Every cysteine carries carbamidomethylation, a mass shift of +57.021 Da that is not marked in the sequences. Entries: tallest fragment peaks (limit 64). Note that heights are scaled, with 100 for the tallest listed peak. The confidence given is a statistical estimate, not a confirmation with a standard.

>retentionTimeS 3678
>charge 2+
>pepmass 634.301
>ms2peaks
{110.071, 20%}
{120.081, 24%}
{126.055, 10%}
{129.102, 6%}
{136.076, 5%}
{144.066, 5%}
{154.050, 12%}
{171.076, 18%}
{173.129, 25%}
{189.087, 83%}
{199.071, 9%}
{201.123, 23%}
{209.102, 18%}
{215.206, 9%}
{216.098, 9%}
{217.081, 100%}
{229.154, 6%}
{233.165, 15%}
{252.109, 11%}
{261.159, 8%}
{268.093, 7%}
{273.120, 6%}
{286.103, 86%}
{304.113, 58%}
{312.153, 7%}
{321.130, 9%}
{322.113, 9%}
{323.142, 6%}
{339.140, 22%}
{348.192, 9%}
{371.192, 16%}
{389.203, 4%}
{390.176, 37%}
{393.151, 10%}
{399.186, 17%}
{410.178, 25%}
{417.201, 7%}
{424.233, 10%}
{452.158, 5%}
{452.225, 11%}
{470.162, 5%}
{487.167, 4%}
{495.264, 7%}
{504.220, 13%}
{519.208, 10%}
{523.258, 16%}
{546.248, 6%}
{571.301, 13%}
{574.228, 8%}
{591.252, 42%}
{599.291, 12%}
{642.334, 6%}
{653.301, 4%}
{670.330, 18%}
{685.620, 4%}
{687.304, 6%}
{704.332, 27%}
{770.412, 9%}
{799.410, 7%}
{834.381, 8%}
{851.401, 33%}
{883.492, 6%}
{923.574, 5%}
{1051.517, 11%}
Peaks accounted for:
y3 +HAY: 390.18
y4 +N: 504.22
y5 +S: 591.25
y6 +I: 704.33
y7 +F: 851.40
y9 +SL: 1051.52
b2 +SE: 217.08
b3 +S: 304.11
b4 +L: 417.20
y5-NH3: 574.23
y6-NH3: 687.30
y7-NH3: 834.38
b2-H2O: 199.07
b3-H2O: 286.10
b4-H2O: 399.19
b5-H2O: 546.25
a2: 189.09
a4: 389.20
internal SL-CO: 173.13
internal SL: 201.12
internal HA: 209.10
internal LF-CO: 233.17
internal NH: 252.11
internal LF: 261.16
internal SNH-H2O: 321.13
internal SNH: 339.14
internal SLF: 348.19
internal SNHA: 410.18
internal ISNH: 452.23
imm(H): 110.07
imm(F): 120.08
imm(Y): 136.08
Interpretation: SESLFISNHAY
Assignment confidence: firm
Other contenders: nothing close
Modified residues: none | Chemical formula: C57H82N14O19 | Monoisotopic mass: 1266.5881 Da | Intensity explained: 74% | Neutral mass: 1266.587 Da | Termini: one end was not made by the enzyme

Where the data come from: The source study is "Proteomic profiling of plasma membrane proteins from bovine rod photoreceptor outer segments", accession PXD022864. Organisms in this study: Bos taurus and Mus musculus. The sample: material: retina serial section; section number: 4. The protease used was trypsin. Note that the data were acquired on Q Exactive HF with HCD fragmentation.